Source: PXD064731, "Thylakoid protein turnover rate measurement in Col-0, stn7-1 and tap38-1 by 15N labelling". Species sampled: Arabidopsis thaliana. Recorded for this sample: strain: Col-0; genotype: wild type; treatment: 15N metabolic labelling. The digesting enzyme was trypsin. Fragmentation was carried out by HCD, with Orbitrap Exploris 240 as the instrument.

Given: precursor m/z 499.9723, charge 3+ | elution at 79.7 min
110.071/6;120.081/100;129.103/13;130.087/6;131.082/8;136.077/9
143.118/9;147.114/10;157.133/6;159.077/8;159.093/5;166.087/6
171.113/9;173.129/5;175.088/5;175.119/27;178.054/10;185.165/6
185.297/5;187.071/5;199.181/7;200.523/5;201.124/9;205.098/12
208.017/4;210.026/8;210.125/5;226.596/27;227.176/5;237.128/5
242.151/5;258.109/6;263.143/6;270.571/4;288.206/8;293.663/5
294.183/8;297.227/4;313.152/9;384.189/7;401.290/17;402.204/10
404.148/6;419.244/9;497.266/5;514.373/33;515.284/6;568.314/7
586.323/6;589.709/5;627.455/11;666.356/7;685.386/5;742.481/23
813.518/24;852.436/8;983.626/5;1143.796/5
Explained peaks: [(175.12, "y1 +R"), (288.21, "y2 +L"), (401.29, "y3 +L"), (514.37, "y4 +L"), (627.46, "y5 +I"), (742.48, "y6 +D"), (813.52, "y7 +A"), (983.63, "y9 +AV"), (159.08, "b2 +AS"), (402.20, "b5 +ATA"), (515.28, "b6 +I"), (586.32, "b7 +A"), (685.39, "b8 +V"), (313.15, "b4-18"), (384.19, "b5-18"), (497.27, "b6-18"), (568.31, "b7-18"), (131.08, "a2"), (242.15, "int AVA")]
Possible peptides:
* ASATAIAVADILLLR (0.99)
Molecular formula: C67H120N18O20 | Calculated mass: 1496.8926 Da | Intensity explained: 38% | Order taken from the database: A1-S2, A3-A5